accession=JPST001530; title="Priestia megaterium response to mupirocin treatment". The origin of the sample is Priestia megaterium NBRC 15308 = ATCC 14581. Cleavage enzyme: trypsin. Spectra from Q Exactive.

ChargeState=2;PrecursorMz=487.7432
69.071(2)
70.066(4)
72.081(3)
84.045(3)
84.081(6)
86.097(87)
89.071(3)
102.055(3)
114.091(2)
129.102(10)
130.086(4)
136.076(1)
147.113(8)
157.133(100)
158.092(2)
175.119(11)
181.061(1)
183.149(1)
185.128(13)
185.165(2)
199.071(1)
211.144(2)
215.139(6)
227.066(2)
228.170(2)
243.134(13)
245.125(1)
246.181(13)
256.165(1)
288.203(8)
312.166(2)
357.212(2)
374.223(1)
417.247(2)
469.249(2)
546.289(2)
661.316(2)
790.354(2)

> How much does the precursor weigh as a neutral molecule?
973.472 Da [(m/z − 1.00728) × 2].

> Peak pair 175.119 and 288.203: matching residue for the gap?
A residue mass of 113.084, that of leucine or isoleucine (L/I), matches the observed gap of 113.084.

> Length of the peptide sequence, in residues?
It has 8 residues.

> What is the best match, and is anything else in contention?
AIEDEEIR [very strong]

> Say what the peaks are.
157.133 a2
86.097 L/I immonium
243.134 int(IE)
185.128 b2
175.119 y1
288.203 y2
215.139 int(IE-CO)
84.045 E-H2O immonium
102.055 E immonium
546.289 y4
661.316 y5
158.092 y1-NH3
790.354 y6
417.247 y3

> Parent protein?
Cobalamin-independent methionine synthase MetE C-terminal/archaeal domain-containing protein (BG04_1726, A0A0B6AI05), residues 43 to 50.

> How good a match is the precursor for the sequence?
Compared with the calculated m/z (487.7431), the error amounts to +0.2 ppm.

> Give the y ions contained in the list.
y1, y2, y3, y4, y5 and y6.